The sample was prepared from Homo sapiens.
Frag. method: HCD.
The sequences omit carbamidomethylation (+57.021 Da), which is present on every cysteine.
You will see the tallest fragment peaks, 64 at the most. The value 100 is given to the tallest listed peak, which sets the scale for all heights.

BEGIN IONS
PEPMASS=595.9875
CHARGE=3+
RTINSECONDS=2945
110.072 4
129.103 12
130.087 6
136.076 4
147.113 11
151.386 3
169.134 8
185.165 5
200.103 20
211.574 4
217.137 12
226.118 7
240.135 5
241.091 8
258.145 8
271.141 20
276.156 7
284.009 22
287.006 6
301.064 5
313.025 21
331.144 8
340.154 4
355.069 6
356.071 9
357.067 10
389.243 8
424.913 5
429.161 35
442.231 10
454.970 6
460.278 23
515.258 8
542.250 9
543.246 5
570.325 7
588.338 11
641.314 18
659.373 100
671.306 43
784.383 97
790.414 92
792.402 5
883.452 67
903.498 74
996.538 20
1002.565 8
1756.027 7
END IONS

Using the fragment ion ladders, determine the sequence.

The 3+ precursor ion, m/z 595.9875, has neutral mass 1784.941 Da.

We read the y series from the C-terminus, starting from water plus a proton (19.018):
y1 147.113: +128.095 = K
y2 276.156: +129.043 = E
y3 389.243: +113.087 = L/I
y4 460.278: +71.035 = A
y5 588.338: +128.060 = Q
y6 659.373: +71.035 = A
y7 790.414: +131.041 = M
y8 903.498: +113.084 = L/I
y9 1002.565: +99.067 = V
Going from the last y ion to the whole peptide (MH+): 783.38 = a stretch that the mass alone does not identify

b fragments, read from the N-terminus, starting with one proton (1.007):
b(n) 671.306: +670.299 = a stretch that the mass alone does not identify
b(n) 784.383: +113.077 = L/I
b(n) 883.452: +99.069 = V
b(n) 996.538: +113.086 = L/I

Together the steps give [gap 670.299]LVLMAQALEK, with each open stretch written as its mass. L stands for leucine or isoleucine, which have the same mass.

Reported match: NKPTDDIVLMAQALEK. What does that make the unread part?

The gap of 670.299 is NKPTDD, calculated 670.292.
Peptide mass: 1784.934 Da (calculated).

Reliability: 0.99
Labelled peaks:
y1-H2O: 129.10
y1-NH3: 130.09
y1: 147.11
int(AQ): 200.10
b2-NH3: 226.12
y2-H2O: 258.15
int(AQA): 271.14
y2: 276.16
int(MAQ): 331.14
y3: 389.24
int(PTDD): 429.16
b8++: 442.23
y4: 460.28
int(PTDDI): 542.25
y5-H2O: 570.33
y5: 588.34
int(PTDDIV): 641.31
y6: 659.37
b6: 671.31
b7: 784.38
y7: 790.41
b8: 883.45
y8: 903.50
b9: 996.54
y9: 1002.57